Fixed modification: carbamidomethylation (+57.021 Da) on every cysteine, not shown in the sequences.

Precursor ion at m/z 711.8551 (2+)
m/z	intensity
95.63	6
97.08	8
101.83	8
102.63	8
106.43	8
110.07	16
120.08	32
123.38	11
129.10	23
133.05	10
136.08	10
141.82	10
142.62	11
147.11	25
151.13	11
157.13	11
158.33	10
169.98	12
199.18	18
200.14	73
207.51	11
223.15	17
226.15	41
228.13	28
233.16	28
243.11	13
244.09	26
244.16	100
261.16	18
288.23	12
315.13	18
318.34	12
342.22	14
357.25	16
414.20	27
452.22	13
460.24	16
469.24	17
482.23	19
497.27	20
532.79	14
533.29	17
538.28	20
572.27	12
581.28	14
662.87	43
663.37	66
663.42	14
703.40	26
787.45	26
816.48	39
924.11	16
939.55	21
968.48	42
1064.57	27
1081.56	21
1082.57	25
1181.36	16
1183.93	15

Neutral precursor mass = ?
Neutral mass = 2 × (m/z − 1.00728) = 1421.696 Da.

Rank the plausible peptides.
LFAS(+79.97)HSTIELPK
Reliability: high, 98%

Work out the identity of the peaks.
147.11,y1
244.16,y2
357.25,y3
787.45,y7
261.16,b2
129.10,y1-H2O
226.15,y2-H2O
497.27,y9-H3PO4++
1064.57,y10-H3PO4
532.79,y10-H3PO4++
538.28,b5-H3PO4
968.48,b9-H3PO4
1081.56,b10-H3PO4
233.16,a2
662.87,parent-H3PO4++
110.07,imm. H
120.08,imm. F
533.29,y10-H3PO4++ 13C
663.37,parent-H3PO4++ 13C
1082.57,b10-H3PO4 13C